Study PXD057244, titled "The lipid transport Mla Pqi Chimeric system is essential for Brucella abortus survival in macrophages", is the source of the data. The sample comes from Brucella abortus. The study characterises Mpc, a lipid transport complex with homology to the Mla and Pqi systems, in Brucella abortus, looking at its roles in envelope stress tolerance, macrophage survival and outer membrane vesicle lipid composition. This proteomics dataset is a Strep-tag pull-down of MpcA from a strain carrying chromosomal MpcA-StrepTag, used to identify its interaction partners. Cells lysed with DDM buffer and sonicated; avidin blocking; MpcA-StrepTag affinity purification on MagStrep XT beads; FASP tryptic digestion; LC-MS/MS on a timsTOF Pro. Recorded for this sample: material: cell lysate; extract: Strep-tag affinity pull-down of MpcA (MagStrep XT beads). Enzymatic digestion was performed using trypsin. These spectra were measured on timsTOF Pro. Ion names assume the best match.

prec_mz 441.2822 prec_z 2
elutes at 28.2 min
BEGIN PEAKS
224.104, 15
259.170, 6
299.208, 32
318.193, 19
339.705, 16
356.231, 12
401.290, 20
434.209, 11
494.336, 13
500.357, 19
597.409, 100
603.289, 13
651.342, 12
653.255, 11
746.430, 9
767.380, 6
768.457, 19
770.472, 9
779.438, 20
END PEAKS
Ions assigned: 401.290 y3 +ILR; 500.357 y4 +V; 597.409 y5 +P; 299.208 y5++; 356.231 y6++ +N
Candidates, best first:
1) LGNPVILR, 99%
Precursor mass error: +0.5 ppm | Intensity explained: 51% | Protein match: tRNA pseudouridine synthase B (truB, Q57A98) | Position in protein: 278-285